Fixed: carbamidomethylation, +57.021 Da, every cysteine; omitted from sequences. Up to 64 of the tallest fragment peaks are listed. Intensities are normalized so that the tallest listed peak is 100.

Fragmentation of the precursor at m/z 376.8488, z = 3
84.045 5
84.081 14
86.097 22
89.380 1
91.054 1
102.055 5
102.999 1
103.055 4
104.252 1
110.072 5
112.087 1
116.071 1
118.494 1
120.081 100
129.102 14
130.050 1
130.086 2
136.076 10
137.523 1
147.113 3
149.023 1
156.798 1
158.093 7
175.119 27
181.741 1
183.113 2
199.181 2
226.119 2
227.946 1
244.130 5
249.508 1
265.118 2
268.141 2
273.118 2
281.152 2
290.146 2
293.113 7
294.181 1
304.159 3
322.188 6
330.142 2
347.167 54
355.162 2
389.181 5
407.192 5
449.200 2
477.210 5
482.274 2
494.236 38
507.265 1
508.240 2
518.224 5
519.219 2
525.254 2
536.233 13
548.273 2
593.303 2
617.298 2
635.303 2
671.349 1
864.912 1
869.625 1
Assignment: DKYEVFGDR (0.99)
Modifications: none
Molecular formula: C50H73N13O17
Precursor error: -0.1 ppm
Intensity explained: 77%
Cleavages seen: 7 of 8
From protein: Acetyl-coenzyme A carboxylase carboxyl transferase subunit alpha (accA, O25283)
Location: 75-83
Neutral mass: 1127.525 Da
Order taken from the database: D1-K2
Fragment ions: 175.12 = y1; 290.15 = y2; 347.17 = y3; 494.24 = y4; 593.30 = y5; 244.13 = b2; 407.19 = b3; 536.23 = b4; 635.30 = b5; 158.09 = y1-17; 273.12 = y2-17; 330.14 = y3-17; 477.21 = y4-17; 226.12 = b2-18; 389.18 = b3-18; 518.22 = b4-18; 617.30 = b5-18; 508.24 = a4; 265.12 = internal YE-28; 293.11 = internal YE; 84.05 = imm. E-18; 84.08 = imm. K-17; 102.06 = imm. E; 112.09 = imm. R-17; 120.08 = imm. F; 136.08 = imm. Y

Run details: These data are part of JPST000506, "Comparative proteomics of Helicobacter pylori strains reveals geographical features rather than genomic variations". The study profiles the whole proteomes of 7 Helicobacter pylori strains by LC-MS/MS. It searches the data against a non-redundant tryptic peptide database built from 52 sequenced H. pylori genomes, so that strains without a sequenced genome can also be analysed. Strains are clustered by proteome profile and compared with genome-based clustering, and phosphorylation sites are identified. Sample conditions: organism: Helicobacter pylori. The digesting enzyme was trypsin.